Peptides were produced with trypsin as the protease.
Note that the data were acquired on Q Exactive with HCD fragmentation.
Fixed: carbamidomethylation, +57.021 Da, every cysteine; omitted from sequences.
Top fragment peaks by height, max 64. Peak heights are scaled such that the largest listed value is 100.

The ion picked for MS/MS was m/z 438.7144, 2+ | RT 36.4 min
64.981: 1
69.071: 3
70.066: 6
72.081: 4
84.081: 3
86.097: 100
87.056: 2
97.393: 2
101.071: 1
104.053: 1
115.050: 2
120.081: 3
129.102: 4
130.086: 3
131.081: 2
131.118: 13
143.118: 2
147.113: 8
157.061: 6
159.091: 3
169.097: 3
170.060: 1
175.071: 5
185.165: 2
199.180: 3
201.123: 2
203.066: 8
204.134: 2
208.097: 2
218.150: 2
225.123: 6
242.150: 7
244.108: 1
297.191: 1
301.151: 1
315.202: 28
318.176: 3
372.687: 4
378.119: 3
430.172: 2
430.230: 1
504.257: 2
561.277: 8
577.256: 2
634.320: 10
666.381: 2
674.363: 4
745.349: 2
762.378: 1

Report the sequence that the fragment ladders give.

The precursor ion (m/z 438.7144, charge 2+) has a neutral mass of 875.414 Da.

The y series is read from the C-terminus and starts from water plus a proton (19.018):
y1 147.113: +128.095 = K
y2 204.134: +57.021 = G
y3 318.176: +114.042 = N
y4 504.257: +186.081 = W
y5 561.277: +57.020 = G
y6 674.363: +113.086 = L/I
How far from the last y ion to MH+? 202.06 = possibly A + M, or D + S

These steps get as far as <202.06>LGWNGK, leaving the gaps open. L is written for L/I.

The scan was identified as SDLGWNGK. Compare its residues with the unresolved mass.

SD weighs 202.059, for the gap of 202.06.
Peptide mass: 875.414 Da (calculated).

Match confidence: 99%
Fragment ions:
84.081  imm. K-NH3
86.097  imm. L/I
87.056  imm. N
129.102  y_1-H2O
130.086  y_1-NH3
147.113  y_1
159.091  imm. W
175.071  a_2
203.066  b_2
204.134  y_2
244.108  internal GW
301.151  y_3-NH3
318.176  y_3
504.257  y_4
561.277  y_5
674.363  y_6